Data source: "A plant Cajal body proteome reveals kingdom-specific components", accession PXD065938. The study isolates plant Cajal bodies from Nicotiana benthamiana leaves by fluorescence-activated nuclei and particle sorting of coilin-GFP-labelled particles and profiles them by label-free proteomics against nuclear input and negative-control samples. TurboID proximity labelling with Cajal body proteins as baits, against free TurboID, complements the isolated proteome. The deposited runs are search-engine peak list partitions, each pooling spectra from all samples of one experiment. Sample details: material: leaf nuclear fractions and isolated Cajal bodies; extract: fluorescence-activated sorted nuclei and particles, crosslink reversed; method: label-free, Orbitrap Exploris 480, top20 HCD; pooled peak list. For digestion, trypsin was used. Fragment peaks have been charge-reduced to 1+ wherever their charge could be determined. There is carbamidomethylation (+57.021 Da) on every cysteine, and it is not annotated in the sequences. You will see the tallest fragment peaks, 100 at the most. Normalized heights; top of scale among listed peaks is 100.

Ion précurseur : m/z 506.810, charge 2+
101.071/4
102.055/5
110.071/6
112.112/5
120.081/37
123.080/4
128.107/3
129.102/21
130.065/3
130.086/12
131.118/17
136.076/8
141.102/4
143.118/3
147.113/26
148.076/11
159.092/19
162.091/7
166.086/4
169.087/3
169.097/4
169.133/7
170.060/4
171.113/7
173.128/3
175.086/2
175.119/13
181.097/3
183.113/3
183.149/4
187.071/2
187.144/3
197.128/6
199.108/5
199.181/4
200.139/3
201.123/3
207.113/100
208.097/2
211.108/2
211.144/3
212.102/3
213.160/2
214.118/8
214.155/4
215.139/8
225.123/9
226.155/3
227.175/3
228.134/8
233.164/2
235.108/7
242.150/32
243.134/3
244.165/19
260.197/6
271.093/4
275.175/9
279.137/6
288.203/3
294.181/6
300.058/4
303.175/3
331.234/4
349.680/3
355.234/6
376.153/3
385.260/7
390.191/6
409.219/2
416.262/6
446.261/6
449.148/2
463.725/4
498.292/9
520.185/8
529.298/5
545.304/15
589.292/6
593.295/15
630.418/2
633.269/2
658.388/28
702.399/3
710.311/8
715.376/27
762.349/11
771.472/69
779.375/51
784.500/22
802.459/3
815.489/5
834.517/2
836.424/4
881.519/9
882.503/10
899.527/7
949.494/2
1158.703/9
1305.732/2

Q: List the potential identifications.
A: LQLLELQR
Chance of being right: 0.99

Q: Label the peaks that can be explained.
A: 101.071 (immonium Q), 102.055 (immonium E), 175.119 (y1), 214.155 (a2), 225.123 (b2-17), 242.150 (b2), 303.175 (y2), 355.234 (b3), 416.262 (y3), 498.292 (precursor-17^2), 545.304 (y4), 658.388 (y5), 771.472 (y6), 881.519 (y7-18), 882.503 (y7-17), 899.527 (y7)

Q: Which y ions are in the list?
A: y1, y2, y3, y4, y5, y6 and y7.

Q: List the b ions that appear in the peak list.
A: b2 and b3.

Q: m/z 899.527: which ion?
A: m/z 899.527, ion y7, the last 7 residues (QLLELQR), charge 1+.